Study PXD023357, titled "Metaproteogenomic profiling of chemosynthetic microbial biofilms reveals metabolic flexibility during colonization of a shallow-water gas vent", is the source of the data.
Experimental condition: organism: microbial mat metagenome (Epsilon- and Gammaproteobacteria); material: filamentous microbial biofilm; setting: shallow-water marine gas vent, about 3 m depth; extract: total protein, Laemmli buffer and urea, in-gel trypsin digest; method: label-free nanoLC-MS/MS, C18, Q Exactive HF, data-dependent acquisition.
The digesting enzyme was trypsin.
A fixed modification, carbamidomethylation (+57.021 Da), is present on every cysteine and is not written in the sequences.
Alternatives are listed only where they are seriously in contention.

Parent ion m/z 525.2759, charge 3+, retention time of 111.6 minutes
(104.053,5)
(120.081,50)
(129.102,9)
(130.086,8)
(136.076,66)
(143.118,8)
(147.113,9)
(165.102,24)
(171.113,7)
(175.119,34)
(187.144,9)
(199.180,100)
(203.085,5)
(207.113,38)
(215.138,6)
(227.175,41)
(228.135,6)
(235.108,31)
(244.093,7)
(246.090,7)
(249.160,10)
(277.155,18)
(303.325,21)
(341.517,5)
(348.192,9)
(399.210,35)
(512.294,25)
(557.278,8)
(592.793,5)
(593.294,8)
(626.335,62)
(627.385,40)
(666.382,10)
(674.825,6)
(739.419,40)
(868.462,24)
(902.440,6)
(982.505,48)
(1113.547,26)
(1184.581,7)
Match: ILYAMNELNLSHR
Posterior probability: 99%
Chemical formula: C69H112N20O20S; Calculated mass: 1572.8082 Da; Explained intensity: 75%; Backbone bonds with an ion: 10 of 12; Neutral mass: 1572.806 Da
What each peak is: 104.05 (imm(M)) | 136.08 (imm(Y)) | 175.12 (y1) | 199.18 (a2) | 203.09 (int AM) | 207.11 (int YA-CO) | 227.18 (b2) | 228.14 (int LN) | 235.11 (int YA) | 244.09 (int NE) | 246.09 (int MN) | 249.16 (int LY-CO) | 277.16 (int LY) | 348.19 (int LYA) | 399.21 (y3) | 512.29 (y4) | 557.28 (y9++) | 592.79 (y10++) | 593.29 (y10++ isotope) | 626.34 (y5) | 739.42 (y6) | 868.46 (y7) | 982.51 (y8) | 1113.55 (y9) | 1184.58 (y10)